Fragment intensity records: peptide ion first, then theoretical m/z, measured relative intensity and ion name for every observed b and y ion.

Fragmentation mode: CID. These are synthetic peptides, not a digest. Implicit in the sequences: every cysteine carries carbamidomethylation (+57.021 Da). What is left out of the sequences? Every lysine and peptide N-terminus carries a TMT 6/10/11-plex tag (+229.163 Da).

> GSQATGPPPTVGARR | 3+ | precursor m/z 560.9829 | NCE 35
175.119 13 y1
230.143 8 y4++
279.677 2 y5++
287.192 5 b1
330.201 2 y6++
331.220 3 y2
374.224 6 b2
378.727 5 y7++
402.257 3 y3
427.254 27 y8++
459.279 17 y4
475.780 60 y9++
502.282 29 b3
504.291 30 y10++
554.815 51 y11++
573.319 16 b4
590.333 8 y12++
654.363 6 y13++
659.395 8 y6
674.367 30 b5
697.879 11 y14++
731.389 100 b6
753.915 59 b14++
756.448 27 y7
828.441 10 b7
853.500 29 y8
925.494 8 b8
950.553 5 y9

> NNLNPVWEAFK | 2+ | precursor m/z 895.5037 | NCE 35
344.213 10 b1
376.276 26 y1
458.256 29 b2
523.344 23 y2
571.340 34 b3
594.381 45 y3
685.383 100 b4
723.424 27 y4
782.436 9 b5
881.504 24 b6
909.503 33 y5
1008.572 6 y6
1067.583 14 b7
1105.624 93 y7
1196.626 25 b8
1219.667 31 y8
1267.663 13 b9
1332.751 10 y9
1414.732 15 b10
1446.794 6 y10

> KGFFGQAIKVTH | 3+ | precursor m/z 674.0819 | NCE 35
257.124 6 y2
356.193 4 y3
396.263 11 b3++
413.771 4 y5++
449.290 2 y6++
469.797 11 b4++
498.308 9 b5++
541.830 6 y8++
562.337 41 b6++
587.428 7 b1
597.855 48 b7++
615.364 2 y9++
644.450 6 b2
654.397 26 b8++
713.451 19 y4
791.518 4 b3
826.535 15 y5
833.026 56 b9++
882.561 50 b10++
897.572 11 y6
933.084 100 b11++
938.586 4 b4
995.608 4 b5
1025.630 2 y7
1082.652 4 y8
1123.666 4 b6
1194.703 2 b7
1307.788 4 b8

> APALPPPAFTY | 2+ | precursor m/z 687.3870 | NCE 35
283.129 4 y2
301.207 2 b1
430.197 2 y3
469.297 4 b3
582.381 100 b4
695.340 2 y6
792.393 83 y7
905.477 3 y8
944.577 6 b8
1073.567 3 y10
1091.645 7 b9

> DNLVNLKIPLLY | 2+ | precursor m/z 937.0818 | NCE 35
345.197 3 b1
459.240 5 b2
505.302 5 y4
544.868 6 y7++
572.324 10 b3
618.386 1 y5
628.392 72 b7++
671.393 30 b4
684.934 100 b8++
733.461 7 b9++
785.435 9 b5
790.003 47 b10++
846.545 42 b11++
898.520 8 b6
975.644 8 y6
1088.728 4 y7
1202.771 8 y8
1255.777 11 b7
1301.839 4 y9
1368.861 22 b8
1414.923 1 y10
1528.966 3 y11

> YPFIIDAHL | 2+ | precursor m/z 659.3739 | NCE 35
269.161 18 y2
340.198 18 y3
341.200 3 y6++
393.234 14 b1
455.225 7 y4
490.286 7 b2
568.309 5 y5
593.827 100 b8++
637.355 12 b3
681.393 1 y6
750.439 28 b4
863.523 17 b5
925.514 14 y8
978.550 68 b6
1049.587 99 b7

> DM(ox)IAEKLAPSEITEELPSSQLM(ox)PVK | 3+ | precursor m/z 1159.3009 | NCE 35
345.197 2 b1
376.276 7 y1
475.344 1 y2
572.397 32 y3
581.831 1 b6++
605.317 1 b3
616.350 9 y9++
638.373 3 b7++
672.892 4 y10++
673.891 15 b8++
719.432 8 y4
765.934 1 b10++
805.396 3 b5
830.455 11 b11++
832.516 6 y5
886.997 6 b12++
937.521 4 b13++
960.575 5 y6
1002.042 16 b14++
1047.607 4 y7
1065.564 6 y17++
1066.563 48 b15++
1101.082 2 y18++
1123.105 100 b16++
1134.639 4 y8
1162.654 1 b6
1171.632 2 b17++
1215.148 6 b18++
1231.692 77 y9
1258.664 4 b19++
1275.738 4 b7
1322.693 8 b20++
1336.253 4 y20++
1344.776 9 y10
1346.775 21 b8
1379.235 22 b21++
1400.775 1 y21++
1436.293 2 y22++
1443.828 2 b9
1452.753 42 b22++
1473.818 7 y11
1492.835 1 y23++
1550.814 18 b24++
1566.353 3 y24++
1602.861 3 y12
1659.903 5 b11
1703.909 4 y13
1772.987 1 b12
1816.993 2 y14

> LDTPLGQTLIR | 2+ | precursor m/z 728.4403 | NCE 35
288.203 1 y2
315.700 8 y5++
343.254 13 b1
344.211 1 y6++
401.287 2 y3
458.281 100 b2
502.335 3 y4
559.329 21 b3
630.393 1 y5
687.415 7 y6
769.466 15 b5
800.499 2 y7
826.487 7 b6
897.552 40 y8
954.546 25 b7
998.599 88 y9
1055.593 6 b8
1113.626 22 y10
1168.677 9 b9
1281.762 11 b10

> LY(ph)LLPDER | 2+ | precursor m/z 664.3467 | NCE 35
304.162 67 y2
315.166 1 y5++
343.254 2 b1
419.188 1 y3
516.241 13 y4
586.284 6 b2
629.325 4 y5
699.368 8 b3
742.409 2 y6
812.452 37 b4
985.439 3 y7
1024.532 100 b6
1153.574 7 b7

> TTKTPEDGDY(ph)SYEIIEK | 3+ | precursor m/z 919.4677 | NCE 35
331.218 2 b1
376.276 13 y1
395.265 5 b3++
432.266 4 b2
445.789 10 b4++
494.316 1 b5++
505.318 14 y2
558.837 14 b6++
616.350 100 b7++
618.402 28 y3
644.861 3 b8++
702.375 19 b9++
731.486 16 y4
734.844 2 y9++
789.523 4 b3
823.889 4 b10++
860.529 13 y5
867.405 5 b11++
885.390 1 y12++
890.571 9 b4
933.916 2 y13++
948.937 3 b12++
984.440 1 y14++
1013.458 24 b13++
1023.592 5 y6
1070.000 21 b14++
1110.624 5 y7
1116.667 2 b6
1126.542 11 b15++
1163.069 1 y15++
1191.064 8 b16++
1213.593 5 y16++
1231.693 4 b7
1353.654 11 y8
1525.703 35 y10
1640.729 2 y11
1866.825 2 y13

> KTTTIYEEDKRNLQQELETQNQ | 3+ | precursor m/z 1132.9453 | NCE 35
445.789 1 b4++
490.226 1 y4
502.331 1 b5++
583.863 2 b6++
587.428 4 b1
648.384 1 b7++
688.476 2 b2
712.906 3 b8++
732.352 1 y6
770.419 4 b9++
789.523 2 b3
890.571 4 b4
929.503 78 y13++
949.048 2 b10++
987.016 8 y14++
989.453 4 y8
1003.655 18 b5
1027.099 9 b11++
1051.537 9 y15++
1084.120 100 b12++
1116.059 4 y16++
1117.512 6 y9
1140.662 3 b13++
1166.719 4 b6
1197.590 3 y17++
1204.691 15 b14++
1254.132 2 y18++
1268.721 7 b15++
1295.761 7 b7
1333.242 23 b16++
1355.180 2 y20++
1389.784 4 b17++
1405.704 7 y21++
1424.804 7 b8
1454.305 20 b18++
1500.740 2 y12
1504.829 5 b19++
1539.831 65 b9
1568.858 7 b20++
1625.880 3 b21++
1857.998 2 y13